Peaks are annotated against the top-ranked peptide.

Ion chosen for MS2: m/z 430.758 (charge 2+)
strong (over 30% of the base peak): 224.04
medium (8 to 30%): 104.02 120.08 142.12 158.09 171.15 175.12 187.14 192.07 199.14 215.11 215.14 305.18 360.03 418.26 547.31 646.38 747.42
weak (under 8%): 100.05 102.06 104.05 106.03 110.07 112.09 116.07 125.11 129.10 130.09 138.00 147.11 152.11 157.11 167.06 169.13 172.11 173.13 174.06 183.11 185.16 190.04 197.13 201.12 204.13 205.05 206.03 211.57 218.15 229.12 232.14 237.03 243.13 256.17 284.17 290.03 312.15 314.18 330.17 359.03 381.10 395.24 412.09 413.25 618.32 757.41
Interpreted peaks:
187.14  a2
646.38  y6
747.42  y7
215.14  b2
547.31  y5
305.18  y3
418.26  y4
147.11  y1
201.12  y2-NH3
197.13  b2-H2O
218.15  y2
129.10  y1-H2O
330.17  internal-TVE
312.15  internal-TVE-H2O
130.09  y1-NH3
102.06  Imm-E
ID: LTVELSAK, high
Mods: none | Theoretical neutral mass: 859.5015 Da | Explained intensity: 28% | Organism: Bacillus subtilis | Measured neutral mass: 859.501 Da

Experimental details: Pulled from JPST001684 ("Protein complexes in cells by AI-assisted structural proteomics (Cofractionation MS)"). The origin of the sample is Bacillus subtilis subsp. subtilis str. 168. Experimental condition: strain: 168. The peptides come from proteins digested with trypsin. The spectra were recorded on Q Exactive.